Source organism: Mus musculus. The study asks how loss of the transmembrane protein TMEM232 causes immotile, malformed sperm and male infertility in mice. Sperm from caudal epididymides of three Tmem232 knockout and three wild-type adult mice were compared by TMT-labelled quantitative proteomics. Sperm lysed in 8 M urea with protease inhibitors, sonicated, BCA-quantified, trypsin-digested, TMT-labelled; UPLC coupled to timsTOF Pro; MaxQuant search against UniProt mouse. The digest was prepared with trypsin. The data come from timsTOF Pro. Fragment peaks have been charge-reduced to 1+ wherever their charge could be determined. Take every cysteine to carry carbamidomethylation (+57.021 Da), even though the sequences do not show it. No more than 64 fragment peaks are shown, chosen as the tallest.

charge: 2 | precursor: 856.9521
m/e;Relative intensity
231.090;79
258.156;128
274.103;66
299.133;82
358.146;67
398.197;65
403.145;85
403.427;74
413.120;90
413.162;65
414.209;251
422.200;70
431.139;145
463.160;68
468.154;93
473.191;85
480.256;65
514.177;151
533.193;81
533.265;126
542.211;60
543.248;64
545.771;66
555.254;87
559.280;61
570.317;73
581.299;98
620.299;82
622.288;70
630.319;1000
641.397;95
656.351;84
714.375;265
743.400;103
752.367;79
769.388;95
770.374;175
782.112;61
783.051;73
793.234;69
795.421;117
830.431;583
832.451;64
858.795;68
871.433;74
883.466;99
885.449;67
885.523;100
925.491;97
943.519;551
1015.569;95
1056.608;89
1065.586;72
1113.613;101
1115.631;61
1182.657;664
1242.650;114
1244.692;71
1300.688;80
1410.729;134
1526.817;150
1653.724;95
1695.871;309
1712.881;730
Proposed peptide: WVQGEGILSLPEGTAR, probability 99%
Modified residues: none | Mass error: +0.2 ppm | Explained intensity: 52% | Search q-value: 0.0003 | Protein's organism: Mus musculus | Precursor neutral mass: 1711.890 Da | Order not fixed by the main ion series: E12-R16
Annotated peaks: a2 (258.156), b3 (414.209), y5 (533.265), y6 (630.319), y14^2 (714.375), y7 (743.400), b7-18 (752.367), b7 (770.374), y8 (830.431), b8 (883.466), y9-18 (925.491), y9 (943.519), y10 (1056.608), b10-18 (1065.586), y11 (1113.613), y12 (1242.650), y14-17 (1410.729), y15 (1526.817), prec (1712.881)